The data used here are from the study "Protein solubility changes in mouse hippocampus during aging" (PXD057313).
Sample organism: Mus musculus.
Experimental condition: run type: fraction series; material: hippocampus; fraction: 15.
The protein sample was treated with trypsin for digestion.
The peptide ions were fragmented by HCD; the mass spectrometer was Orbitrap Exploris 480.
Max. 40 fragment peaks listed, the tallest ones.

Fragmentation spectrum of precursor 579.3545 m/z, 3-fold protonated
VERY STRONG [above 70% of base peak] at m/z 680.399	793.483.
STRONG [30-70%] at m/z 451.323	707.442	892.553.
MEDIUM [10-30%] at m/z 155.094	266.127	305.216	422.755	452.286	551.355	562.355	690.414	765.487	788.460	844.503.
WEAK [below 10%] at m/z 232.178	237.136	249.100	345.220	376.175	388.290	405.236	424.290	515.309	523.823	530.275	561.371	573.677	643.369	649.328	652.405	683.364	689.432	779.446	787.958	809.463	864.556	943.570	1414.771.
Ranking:
* (tmtpro)-FVELVHQQK(tmtpro) (99%)
Elemental formula: C68[13C]14H132N16[15N]4O20; Share of listed intensity explained: 84%; Bond coverage: 7 of 8; Precursor neutral mass: 1735.042 Da; Order taken from the database: none
Identified fragments: 680.399: b(3), 793.483: b(4), 892.553: b(5), 707.442: y(3), 451.323: y(1), 551.355: b(2), 452.286: b(1), 844.503: y(4), 422.755: y(4)^2, 266.127: internal HQ, 690.414: y(3)-NH3, 562.355: y(2)-NH3, 765.487: a(4), 305.216: whole tag, 652.405: a(3), 864.556: a(5), 237.136: internal VH, 424.290: a(1), 943.570: y(5), 689.432: y(3)-H2O, 561.371: y(2)-H2O, 515.309: b(6)^2, 643.369: b(8)^2, 573.677: prec-NH3^3